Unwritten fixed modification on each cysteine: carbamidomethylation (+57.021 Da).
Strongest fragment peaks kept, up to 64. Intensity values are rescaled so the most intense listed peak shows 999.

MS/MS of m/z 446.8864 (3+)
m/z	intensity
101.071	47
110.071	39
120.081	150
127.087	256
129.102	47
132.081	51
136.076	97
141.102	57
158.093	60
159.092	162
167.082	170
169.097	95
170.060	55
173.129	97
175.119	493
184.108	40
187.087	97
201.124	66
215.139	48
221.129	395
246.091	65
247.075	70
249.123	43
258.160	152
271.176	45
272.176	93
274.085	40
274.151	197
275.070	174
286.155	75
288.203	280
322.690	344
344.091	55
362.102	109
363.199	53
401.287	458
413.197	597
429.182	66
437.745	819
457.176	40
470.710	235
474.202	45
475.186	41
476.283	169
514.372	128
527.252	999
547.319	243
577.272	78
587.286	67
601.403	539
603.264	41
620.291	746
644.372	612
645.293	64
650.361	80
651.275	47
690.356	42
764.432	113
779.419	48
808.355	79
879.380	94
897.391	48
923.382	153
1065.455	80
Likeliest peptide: VWIDYDRTDR
Reliability: near certain, 99%
Could also be: none found
Modified residues: none
Precursor error: +0.7 ppm
Share of listed intensity explained: 37%
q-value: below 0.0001
From protein: RNA recognition motif-containing protein (TGME49_291330, A0A125YM76)
Location: 147-156
Organism: Toxoplasma gondii
Interpreted peaks:
175.119  y1
274.151  y4²⁺
413.197  y6²⁺
470.710  y7²⁺
527.252  y8²⁺
620.291  y9²⁺
286.155  b2
158.093  y1-NH3
645.293  y5-NH3
808.355  y6-NH3
923.382  y7-NH3
258.160  a2
136.076  immonium Y
159.092  immonium W

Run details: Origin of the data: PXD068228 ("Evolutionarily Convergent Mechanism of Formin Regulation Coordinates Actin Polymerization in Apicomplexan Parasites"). Source species: Toxoplasma gondii ME49. Sample details: strain: ME49; extract: in-gel tryptic digest. Proteolytic enzyme: trypsin. Run on Orbitrap Eclipse.